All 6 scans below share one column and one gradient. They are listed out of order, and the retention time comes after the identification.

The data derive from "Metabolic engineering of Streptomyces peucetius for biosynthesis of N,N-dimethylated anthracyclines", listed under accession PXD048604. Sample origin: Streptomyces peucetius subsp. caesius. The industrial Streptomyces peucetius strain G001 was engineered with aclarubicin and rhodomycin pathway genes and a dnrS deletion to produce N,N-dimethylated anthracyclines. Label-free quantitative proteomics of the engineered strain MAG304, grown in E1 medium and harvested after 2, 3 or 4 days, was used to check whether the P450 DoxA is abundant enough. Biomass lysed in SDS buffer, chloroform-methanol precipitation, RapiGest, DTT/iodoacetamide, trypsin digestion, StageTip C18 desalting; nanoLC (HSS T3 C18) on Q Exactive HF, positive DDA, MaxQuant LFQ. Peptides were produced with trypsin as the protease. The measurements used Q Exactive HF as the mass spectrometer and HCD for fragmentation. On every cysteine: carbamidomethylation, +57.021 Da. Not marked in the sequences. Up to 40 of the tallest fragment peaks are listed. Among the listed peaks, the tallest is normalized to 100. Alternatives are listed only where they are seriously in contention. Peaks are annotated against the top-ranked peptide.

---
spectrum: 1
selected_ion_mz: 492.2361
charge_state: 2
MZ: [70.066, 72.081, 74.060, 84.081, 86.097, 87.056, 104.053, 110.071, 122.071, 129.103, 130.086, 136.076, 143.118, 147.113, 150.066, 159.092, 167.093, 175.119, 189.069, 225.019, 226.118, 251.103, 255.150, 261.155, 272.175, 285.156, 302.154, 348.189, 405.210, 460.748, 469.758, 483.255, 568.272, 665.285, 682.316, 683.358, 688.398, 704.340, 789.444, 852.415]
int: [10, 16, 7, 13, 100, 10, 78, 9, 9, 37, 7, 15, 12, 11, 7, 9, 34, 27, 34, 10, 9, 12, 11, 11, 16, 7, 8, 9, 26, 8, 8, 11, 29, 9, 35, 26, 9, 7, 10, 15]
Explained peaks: immonium K-NH3 at 84.08, immonium L/I at 86.10, immonium N at 87.06, immonium M at 104.05, y(1)-H2O at 129.10, y(1)-NH3 at 130.09, immonium Y at 136.08, y(1) at 147.11, b(2) at 189.07, y(2) at 261.16, int. GIN at 285.16, b(3) at 302.15, y(3) at 348.19, y(4) at 405.21, y(5) at 568.27, y(6)-NH3 at 665.29, y(6) at 682.32, y(8) at 852.42
Best hit: MGINYGSNK (very strong)
RT (min): 25.6

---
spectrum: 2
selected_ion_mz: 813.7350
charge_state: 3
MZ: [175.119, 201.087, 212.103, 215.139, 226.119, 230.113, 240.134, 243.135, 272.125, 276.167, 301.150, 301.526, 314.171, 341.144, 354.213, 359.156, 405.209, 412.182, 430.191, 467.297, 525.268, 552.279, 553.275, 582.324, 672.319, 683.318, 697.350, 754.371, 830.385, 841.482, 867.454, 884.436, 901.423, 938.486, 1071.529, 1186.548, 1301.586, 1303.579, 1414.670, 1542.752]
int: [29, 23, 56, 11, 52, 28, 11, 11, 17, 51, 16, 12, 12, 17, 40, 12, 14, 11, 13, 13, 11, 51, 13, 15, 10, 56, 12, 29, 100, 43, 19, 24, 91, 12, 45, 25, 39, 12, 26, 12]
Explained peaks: y(1) at 175.12, int. AE at 201.09, b(3)-H2O at 212.10, int. EL-CO at 215.14, int. PQ at 226.12, b(3) at 230.11, int. EL at 243.14, int. AAE at 272.13, y(2) at 276.17, b(4) at 301.15, int. AEL at 314.17, int. PQK at 354.21, int. SAAE at 359.16, y(3) at 405.21, b(5)-H2O at 412.18, b(5) at 430.19, int. PQKI at 467.30, b(6)-H2O at 525.27, y(4) at 552.28, int. PQKID at 582.32, b(7) at 672.32, y(5) at 683.32, int. PQKIDD at 697.35, y(6) at 830.39, y(15) 2+ at 884.44, y(7) at 901.42, y(9) at 1071.53, y(10) at 1186.55, y(11) at 1301.59, y(12) at 1414.67, y(13) at 1542.75
Best hit: ASAAELEPQKIDDGLAFMFETR (very strong)
RT (min): 63.6

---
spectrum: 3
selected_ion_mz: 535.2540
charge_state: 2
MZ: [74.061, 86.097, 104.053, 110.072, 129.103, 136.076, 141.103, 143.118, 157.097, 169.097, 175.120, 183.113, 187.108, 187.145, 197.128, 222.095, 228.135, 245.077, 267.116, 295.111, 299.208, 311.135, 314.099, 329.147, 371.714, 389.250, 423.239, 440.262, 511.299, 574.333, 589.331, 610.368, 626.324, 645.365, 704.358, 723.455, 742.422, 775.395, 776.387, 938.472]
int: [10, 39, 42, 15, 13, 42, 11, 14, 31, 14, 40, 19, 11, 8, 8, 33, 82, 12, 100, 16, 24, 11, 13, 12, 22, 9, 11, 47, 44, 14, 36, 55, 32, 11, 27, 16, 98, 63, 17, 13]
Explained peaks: immonium T at 74.06, immonium L/I at 86.10, immonium M at 104.05, immonium Y at 136.08, y(1) at 175.12, a(2) at 267.12, b(2) at 295.11, y(3) at 389.25, y(5) at 589.33, y(6) at 704.36, y(7) at 775.40
Best hit: MYADAETIR (very strong)
Probably mixed in: VGAVPAAATVGR (2+, m/z 534.81): b(2) at 157.10, b(3) at 228.14, y(6) at 574.33, y(7) at 645.37, y(8) at 742.42
RT (min): 28.6

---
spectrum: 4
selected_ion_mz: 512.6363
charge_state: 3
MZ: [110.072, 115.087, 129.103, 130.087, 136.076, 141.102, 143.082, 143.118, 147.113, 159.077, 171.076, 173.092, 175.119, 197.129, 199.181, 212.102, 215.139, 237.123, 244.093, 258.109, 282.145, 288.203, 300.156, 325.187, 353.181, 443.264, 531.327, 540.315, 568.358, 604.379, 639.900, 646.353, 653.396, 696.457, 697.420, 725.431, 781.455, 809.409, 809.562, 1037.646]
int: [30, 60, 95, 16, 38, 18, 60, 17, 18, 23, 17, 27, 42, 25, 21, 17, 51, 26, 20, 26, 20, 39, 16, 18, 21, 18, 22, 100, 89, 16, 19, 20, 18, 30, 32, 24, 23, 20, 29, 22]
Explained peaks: a(2) at 115.09, b(2) at 143.08, y(1) at 175.12, int. DAG at 244.09, b(3) at 258.11, int. GIE-H2O at 282.15, int. GIE at 300.16, y(5) at 568.36, y(11) 2+ at 604.38, y(12) 2+ at 639.90, y(6) at 696.46, y(13) 2+ at 697.42, y(9) at 1037.65
Best hit: AADAGIEVLKPAKPR (very strong)
RT (min): 30.5

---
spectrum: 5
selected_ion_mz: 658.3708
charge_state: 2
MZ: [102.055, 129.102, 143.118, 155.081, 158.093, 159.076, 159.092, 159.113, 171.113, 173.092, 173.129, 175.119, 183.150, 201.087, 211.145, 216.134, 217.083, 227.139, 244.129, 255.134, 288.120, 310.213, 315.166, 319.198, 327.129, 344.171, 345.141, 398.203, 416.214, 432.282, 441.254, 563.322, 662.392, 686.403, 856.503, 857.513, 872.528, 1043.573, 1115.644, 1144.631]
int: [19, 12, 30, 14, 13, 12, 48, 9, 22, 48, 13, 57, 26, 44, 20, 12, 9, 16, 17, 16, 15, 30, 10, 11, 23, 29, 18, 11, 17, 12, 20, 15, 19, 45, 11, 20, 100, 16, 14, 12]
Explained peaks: immonium E at 102.06, y(1)-H2O at 129.10, a(2) at 173.09, b(2) at 201.09, int. SGV at 244.13, b(3) at 288.12, int. VPI at 310.21, y(3) at 319.20, b(4)-H2O at 327.13, b(4) at 345.14, y(4) at 432.28, int. PIVM at 441.25, y(5) at 563.32, y(6) at 662.39, y(8) at 872.53, y(11) at 1115.64
Best hit: AESGVPIVMLTAK (very strong)
RT (min): 50.7

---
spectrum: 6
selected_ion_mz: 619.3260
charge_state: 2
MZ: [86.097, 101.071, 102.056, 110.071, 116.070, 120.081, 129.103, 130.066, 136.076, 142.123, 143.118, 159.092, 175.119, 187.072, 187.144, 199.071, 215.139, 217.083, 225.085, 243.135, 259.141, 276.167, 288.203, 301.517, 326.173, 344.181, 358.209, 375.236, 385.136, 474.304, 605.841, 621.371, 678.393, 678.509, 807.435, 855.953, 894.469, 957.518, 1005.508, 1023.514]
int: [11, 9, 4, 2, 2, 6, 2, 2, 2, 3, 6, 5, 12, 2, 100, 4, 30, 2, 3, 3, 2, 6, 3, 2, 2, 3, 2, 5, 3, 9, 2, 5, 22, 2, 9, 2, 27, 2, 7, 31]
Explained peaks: immonium L/I at 86.10, immonium E at 102.06, immonium F at 120.08, y(1) at 175.12, int. EG at 187.07, a(2) at 187.14, int. ES-H2O at 199.07, b(2) at 215.14, int. ES at 217.08, int. LE at 243.14, y(2)-NH3 at 259.14, y(2) at 276.17, b(3)-H2O at 326.17, b(3) at 344.18, y(3)-NH3 at 358.21, y(3) at 375.24, y(4) at 474.30, y(5) at 621.37, y(6) at 678.39, y(7) at 807.44, y(8) at 894.47, y(9)-H2O at 1005.51, y(9) at 1023.51
Best hit: TLESEGFVVTR (very strong)
RT (min): 39.0